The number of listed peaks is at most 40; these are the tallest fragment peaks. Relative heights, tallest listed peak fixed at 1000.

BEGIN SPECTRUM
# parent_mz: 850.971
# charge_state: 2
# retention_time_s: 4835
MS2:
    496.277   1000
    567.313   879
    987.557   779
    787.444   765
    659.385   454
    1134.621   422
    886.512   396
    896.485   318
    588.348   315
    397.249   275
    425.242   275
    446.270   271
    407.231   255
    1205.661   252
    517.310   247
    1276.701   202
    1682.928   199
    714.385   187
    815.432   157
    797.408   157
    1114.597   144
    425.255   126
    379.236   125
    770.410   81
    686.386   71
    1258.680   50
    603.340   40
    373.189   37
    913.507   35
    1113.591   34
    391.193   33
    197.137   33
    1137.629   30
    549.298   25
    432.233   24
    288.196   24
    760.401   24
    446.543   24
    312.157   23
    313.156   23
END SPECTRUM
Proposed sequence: [Gln->pyro-Glu]-QISIAAFTVQAAAGTLR 99%
Modified residues: cyclisation to pyroglutamate on the N-terminus
Formula: C76H125N21O23
Monoisotopic mass: 1699.9257 Da
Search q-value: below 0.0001
Observed mass: 1699.927 Da
Stretches of unproven order: Q1-S3, G14-R17
Matched peaks: 312.157 b3; 407.231 b4-H2O; 425.242 b4; 446.270 y4; 496.277 b5; 517.310 y5; 549.298 b6-H2O; 567.313 b6; 588.348 y6; 603.340 y12++; 659.385 y7; 686.386 y14-H2O++; 714.385 b7; 770.410 y8-NH3; 787.444 y8; 815.432 b8; 886.512 y9; 896.485 b9-H2O; 987.557 y10; 1113.591 b11; 1134.621 y11; 1205.661 y12; 1258.680 y13-H2O; 1276.701 y13

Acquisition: Origin (species): Bos taurus. Protease for the digest: trypsin. Acquisition was done on timsTOF Pro.